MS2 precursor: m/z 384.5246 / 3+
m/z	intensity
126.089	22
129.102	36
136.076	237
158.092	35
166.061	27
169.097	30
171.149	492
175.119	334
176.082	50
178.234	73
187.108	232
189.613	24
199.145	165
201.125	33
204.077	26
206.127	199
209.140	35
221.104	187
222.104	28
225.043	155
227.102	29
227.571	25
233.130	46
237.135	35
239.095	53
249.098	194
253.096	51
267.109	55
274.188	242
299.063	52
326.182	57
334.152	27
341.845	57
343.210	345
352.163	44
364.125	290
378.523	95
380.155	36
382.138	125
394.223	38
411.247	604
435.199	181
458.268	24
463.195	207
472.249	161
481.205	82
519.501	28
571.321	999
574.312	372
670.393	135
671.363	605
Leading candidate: EHDVPYHVR [almost certain, 99%]
Elemental formula: C51H74N16O15
Calculated monoisotopic mass: 1150.5520 Da
Explained intensity: 50%
Backbone bonds with an ion: 7 of 8
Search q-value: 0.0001
Order not fixed by the main ion series: E1-H2
Peak identities: 671.363 is y5+ | 411.247 is y3+ | 574.312 is y4+ | 175.119 is y1+ | 364.125 is b3-H2O+ | 274.188 is y2+ | 136.076 is Y immonium | 463.195 is b4-H2O+ | 206.127 is y3++ | 249.098 is b2-H2O+ | 382.138 is b3+ | 378.523 is parent-H2O+++ | 481.205 is b4+ | 267.109 is b2+ | 253.096 is HD internal | 352.163 is HDV internal | 394.223 is y3-NH3+ | 158.092 is y1-NH3+ | 209.140 is HV-CO internal | 237.135 is HV internal

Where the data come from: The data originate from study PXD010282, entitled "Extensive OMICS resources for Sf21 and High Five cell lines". Species in the dataset: Spodoptera frugiperda and Trichoplusia ni. Conditions of this sample: strain: High Five; material: cells; extract: tryptic peptides, high pH reversed-phase prefractionated; method: MaxQuant Andromeda peak list, HCD FTMS. The proteins were cleaved with trypsin. Fragments with a clear isotope pattern were recalculated as singly charged ions.